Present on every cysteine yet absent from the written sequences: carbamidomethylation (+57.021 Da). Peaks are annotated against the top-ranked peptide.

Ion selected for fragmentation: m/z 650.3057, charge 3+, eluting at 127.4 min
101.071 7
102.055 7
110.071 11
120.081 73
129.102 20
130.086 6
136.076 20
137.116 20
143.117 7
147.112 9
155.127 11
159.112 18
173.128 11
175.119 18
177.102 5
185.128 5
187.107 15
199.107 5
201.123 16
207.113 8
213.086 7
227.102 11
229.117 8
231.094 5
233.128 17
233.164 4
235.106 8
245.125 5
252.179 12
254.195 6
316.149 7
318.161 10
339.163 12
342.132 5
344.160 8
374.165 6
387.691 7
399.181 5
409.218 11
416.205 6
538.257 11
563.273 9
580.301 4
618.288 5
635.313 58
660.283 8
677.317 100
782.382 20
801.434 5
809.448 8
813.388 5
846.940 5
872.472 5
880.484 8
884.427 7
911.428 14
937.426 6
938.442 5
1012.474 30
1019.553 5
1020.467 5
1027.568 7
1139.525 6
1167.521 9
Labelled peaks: 175.119 is y1, 409.218 is y3, 538.257 is y4, 635.313 is y5, 318.161 is y5 2+, 782.382 is y6, 911.428 is y7, 1012.474 is y8, 416.205 is b3, 563.273 is b4, 677.317 is b5, 339.163 is b5 2+, 387.691 is b6 2+, 937.426 is b7, 1167.521 is b9, 245.125 is y2-NH3, 618.288 is y5-NH3, 399.181 is b3-NH3, 660.283 is b5-NH3, 1020.467 is b8-H2O, 1139.525 is a9, 199.107 is internal-PE-CO, 207.113 is internal-FS-CO, 227.102 is internal-PE, 235.106 is internal-FS, 102.055 is Imm-E, 120.081 is Imm-F, 136.076 is Imm-Y
Rank 1: CRVFNPYTEFPEFSR
Estimated confidence: 0.99
Chemical formula: C89H125N23O25S; Precursor error: +0.8 ppm; Explained intensity: 61%; Bonds covered: 11 of 14; Protein's organism: Homo sapiens; Residues whose order the peaks leave open: C1-V3, F13-S14

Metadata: Source species: Homo sapiens. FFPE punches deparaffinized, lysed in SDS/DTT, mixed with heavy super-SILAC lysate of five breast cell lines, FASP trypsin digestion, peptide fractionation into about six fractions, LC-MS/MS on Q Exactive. Sample details: material: breast tumour tissue (FFPE) spiked with super-SILAC mix. The sample was digested using trypsin. Precursor fragmentation: HCD.